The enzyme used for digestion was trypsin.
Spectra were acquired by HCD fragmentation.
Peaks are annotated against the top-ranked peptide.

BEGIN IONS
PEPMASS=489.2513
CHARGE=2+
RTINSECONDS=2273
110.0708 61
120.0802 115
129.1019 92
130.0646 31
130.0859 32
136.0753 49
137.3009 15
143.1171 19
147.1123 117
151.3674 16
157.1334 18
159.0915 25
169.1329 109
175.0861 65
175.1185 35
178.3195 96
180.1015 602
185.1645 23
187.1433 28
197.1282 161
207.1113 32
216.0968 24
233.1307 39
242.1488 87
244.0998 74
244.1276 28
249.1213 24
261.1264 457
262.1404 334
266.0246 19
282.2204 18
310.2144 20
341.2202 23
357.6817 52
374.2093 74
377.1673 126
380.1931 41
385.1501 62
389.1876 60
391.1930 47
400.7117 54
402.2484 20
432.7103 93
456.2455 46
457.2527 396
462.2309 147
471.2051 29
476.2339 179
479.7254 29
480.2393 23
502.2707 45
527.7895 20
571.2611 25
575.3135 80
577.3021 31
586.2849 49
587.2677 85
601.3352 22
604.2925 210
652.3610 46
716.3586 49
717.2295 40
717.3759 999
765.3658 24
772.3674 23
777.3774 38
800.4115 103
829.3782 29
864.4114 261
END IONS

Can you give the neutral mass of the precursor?
976.488 Da, which is the difference m/z − 1.00728 multiplied by 2.

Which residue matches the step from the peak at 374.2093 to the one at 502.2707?
A gap of 128.0614 fits glutamine (Q), residue mass 128.0586.

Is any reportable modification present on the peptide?
Yes. Reportable: oxidation on M2.

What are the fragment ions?
y(6) (717.3759), b(2) (261.1264), p-CH4SO++ (457.2527), y(2) (262.1404), y(7) (864.4114), y(5) (604.2925), y(4) (476.2339), b(2)-CH4SO (197.1282), y(3) (377.1673), y(1) (147.1123), y(7)-CH4SO (800.4115), y(7)++ (432.7103), y(1)-H2O (129.1019), int(IQ) (242.1488), y(5)-NH3 (587.2677), b(3) (374.2093), int(M(ox)IQ) (389.1876), y(7)-CH4SO++ (400.7117), b(6) (716.3586), y(5)-H2O (586.2849), int(IQVD) (456.2455), b(6)-CH4SO (652.3610), b(4) (502.2707), a(2) (233.1307), y(1)-NH3 (130.0859), y(2)-H2O (244.1276), p-H2O++ (480.2393), int(IQV) (341.2202), b(5) (601.3352), b(3)-CH4SO (310.2144)

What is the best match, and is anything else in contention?
LM(ox)IQVDDK
Reliability: 0.99
Other contenders: none in contention

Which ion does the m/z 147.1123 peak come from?
The signal at m/z 147.1123 is annotated y(1): the last residue (K), charge 1+.

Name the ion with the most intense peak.
Ion: y(6). m/z: 717.3759. Corresponds to the last 6 residues (IQVDDK), charge 1+.

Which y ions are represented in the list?
y1, y2, y3, y4, y5, y6 and y7.